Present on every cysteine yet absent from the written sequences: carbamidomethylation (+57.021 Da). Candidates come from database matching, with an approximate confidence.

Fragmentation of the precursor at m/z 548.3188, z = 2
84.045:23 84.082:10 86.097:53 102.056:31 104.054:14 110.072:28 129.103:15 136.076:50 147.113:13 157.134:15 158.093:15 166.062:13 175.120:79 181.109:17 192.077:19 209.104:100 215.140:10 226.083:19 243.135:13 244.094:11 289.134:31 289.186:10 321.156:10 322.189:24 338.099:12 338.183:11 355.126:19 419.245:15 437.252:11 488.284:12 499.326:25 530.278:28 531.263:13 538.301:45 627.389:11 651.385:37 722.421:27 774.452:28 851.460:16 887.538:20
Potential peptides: {"AHIFGAPLAAK": "99%"}
Chemical formula: C52H82N14O12
Monoisotopic mass: 1094.6237 Da
Mass error: -0.6 ppm
Intensity explained: 37%
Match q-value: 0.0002
Organism: Streptomyces rimosus
Measured neutral mass: 1094.623 Da
Order not shown by the fragments: A1-H2, G5-A6, P7-L8
Matched peaks:
imm(K-NH3)	84.082
imm(L/I)	86.097
imm(H)	110.072
y1-H2O+	129.103
y1+	147.113
a2+	181.109
b2+	209.104
y3+	289.186
b3+	322.189
y5+	499.326
y7+	627.389
y8+	774.452
y9+	887.538

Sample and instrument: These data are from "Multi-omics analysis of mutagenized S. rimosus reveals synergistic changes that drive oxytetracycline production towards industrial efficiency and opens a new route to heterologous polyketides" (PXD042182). Taxon: Streptomyces rimosus subsp. rimosus. Sample details: material: cells. enzyme=trypsin. MS used: Q Exactive HF. Charge deconvolution was applied to those fragments whose charge was readable.